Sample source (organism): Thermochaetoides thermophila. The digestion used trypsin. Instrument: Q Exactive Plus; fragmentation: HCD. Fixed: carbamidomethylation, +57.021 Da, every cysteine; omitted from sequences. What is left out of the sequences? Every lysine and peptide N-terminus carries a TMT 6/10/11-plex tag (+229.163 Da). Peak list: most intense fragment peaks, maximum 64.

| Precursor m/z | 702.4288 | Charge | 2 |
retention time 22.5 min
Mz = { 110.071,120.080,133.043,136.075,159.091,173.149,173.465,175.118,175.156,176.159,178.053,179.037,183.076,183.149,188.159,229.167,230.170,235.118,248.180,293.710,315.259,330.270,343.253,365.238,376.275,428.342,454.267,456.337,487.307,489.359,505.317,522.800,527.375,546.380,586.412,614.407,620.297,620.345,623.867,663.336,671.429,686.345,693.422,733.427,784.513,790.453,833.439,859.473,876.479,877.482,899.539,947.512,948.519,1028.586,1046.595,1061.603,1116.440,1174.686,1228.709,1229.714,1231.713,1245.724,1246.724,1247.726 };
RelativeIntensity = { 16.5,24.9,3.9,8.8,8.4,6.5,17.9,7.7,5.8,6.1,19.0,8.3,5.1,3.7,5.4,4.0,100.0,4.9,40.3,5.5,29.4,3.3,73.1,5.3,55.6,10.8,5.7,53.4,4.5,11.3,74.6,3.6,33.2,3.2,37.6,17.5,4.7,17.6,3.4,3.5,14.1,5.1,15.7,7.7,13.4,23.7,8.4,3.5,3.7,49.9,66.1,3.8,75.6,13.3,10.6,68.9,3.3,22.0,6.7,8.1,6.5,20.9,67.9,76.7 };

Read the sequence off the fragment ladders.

With a charge of 2+, the precursor at m/z 702.4288 amounts to 1402.843 Da as a neutral molecule.

y-ion series, C-terminus onward, starting at 19.018 (water plus a proton):
y1 376.275: +357.257 = K(+229.16)
y2 505.317: +129.042 = E
y3 620.345: +115.028 = D
y4 733.427: +113.082 = L/I
y5 790.453: +57.026 = G
y6 877.482: +87.029 = S
y7 948.519: +71.037 = A
y8 1061.603: +113.084 = L/I
Delta mass, final y ion to intact peptide (MH+): 342.25 = L/I with the terminal +229.16

b series from the N-terminal end, starting value H+ (1.007):
b1 343.253: +342.246 = L/I with the terminal +229.16
b2 456.337: +113.084 = L/I
b3 527.375: +71.038 = A
b4 614.407: +87.032 = S
b5 671.429: +57.022 = G
b6 784.513: +113.084 = L/I
b7 899.539: +115.026 = D
b8 1028.586: +129.047 = E
Beyond the last b ion, up to the whole peptide (MH+, less water): 357.25 = K(+229.16)

Sequence matched: LIASGLDEK (theoretical mass 1402.844 Da). The masses do not tell L from I, so that choice is not read from the ladders.

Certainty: confident
Peak identities: 230.170: whole tag; 315.259: a1; 343.253: b1; 376.275: y1; 428.342: a2; 456.337: b2; 487.307: y2-H2O; 505.317: y2; 527.375: b3; 586.412: a4; 614.407: b4; 620.345: y3; 671.429: b5; 693.422: parent-H2O++; 733.427: y4; 784.513: b6; 790.453: y5; 859.473: y6-H2O; 877.482: y6; 899.539: b7; 948.519: y7; 1028.586: b8; 1061.603: y8